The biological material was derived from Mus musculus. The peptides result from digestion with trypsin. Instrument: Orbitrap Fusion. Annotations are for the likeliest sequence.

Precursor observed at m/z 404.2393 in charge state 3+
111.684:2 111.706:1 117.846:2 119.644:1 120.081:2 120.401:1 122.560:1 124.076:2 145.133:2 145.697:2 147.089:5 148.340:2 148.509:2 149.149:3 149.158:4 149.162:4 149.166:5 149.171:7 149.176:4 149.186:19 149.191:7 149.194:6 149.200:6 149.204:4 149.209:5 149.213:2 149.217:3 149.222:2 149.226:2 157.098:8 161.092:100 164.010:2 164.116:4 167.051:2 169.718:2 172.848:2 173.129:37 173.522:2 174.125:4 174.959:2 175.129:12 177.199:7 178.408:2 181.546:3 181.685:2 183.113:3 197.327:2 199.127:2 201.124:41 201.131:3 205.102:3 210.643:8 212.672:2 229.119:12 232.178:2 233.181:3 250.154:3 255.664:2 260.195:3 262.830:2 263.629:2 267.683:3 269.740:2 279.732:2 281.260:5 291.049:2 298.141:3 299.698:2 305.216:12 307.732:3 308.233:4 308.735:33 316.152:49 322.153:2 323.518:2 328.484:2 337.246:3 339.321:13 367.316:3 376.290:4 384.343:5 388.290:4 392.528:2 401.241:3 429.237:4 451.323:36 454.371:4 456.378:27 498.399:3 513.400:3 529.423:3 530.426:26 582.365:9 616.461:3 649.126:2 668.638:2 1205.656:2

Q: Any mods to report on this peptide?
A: Yes. Mods: a TMTpro tag on K8.

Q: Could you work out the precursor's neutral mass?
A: 1209.696 Da, obtained as 3 × (m/z − 1.00728).

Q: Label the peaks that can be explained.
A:
b3	316.152
b2	201.124
a2	173.129
y1	451.323
whole tag	305.216
y2	582.365
b4	429.237
b3-H2O	298.141
a4	401.241
b2-H2O	183.113

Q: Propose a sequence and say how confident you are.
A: SLDLVTMK[+304.2071] (confidence 0.98)

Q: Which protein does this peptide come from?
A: Septin-6 (Septin6, Q9R1T4), residues 164 to 171; the same sequence is also encoded elsewhere (other genes: 2).